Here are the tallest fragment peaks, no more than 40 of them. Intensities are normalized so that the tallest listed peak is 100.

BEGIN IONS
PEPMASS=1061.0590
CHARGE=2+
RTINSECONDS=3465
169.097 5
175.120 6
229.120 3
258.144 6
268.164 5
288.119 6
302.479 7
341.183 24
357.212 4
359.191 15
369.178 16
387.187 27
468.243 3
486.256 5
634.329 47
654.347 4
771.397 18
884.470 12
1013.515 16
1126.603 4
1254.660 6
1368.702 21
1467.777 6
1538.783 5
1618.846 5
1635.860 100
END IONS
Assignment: ETGVVPAVNQIELHPAYQR, probability 0.99
Formula: C94H149N27O29; Error: +0.9 ppm; Matched intensity: 89%; Cleavages seen: 12 of 18; Measured neutral mass: 2120.103 Da; Order taken from the database: E1-G3, P6-A7, P15-Q18
Interpreted peaks: 1635.860 = y14+, 634.329 = y5+, 387.187 = b4+, 1368.702 = y11+, 771.397 = y6+, 1013.515 = y8+, 369.178 = b4-H2O+, 359.191 = a4+, 884.470 = y7+, 258.144 = internal-TGV, 288.119 = b3+, 175.120 = y1+, 1254.660 = y10+, 1467.777 = y12+, 1618.846 = y14-NH3+, 169.097 = internal-PA, 268.164 = internal-VPA, 486.256 = b5+, 357.212 = internal-TGVV, 654.347 = b7+, 1126.603 = y9+, 468.243 = b5-H2O+

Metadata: Source species: Microbacterium sp. Sample conditions: strain: HG3. Protein cleavage by trypsin. Instrument: Q Exactive HF.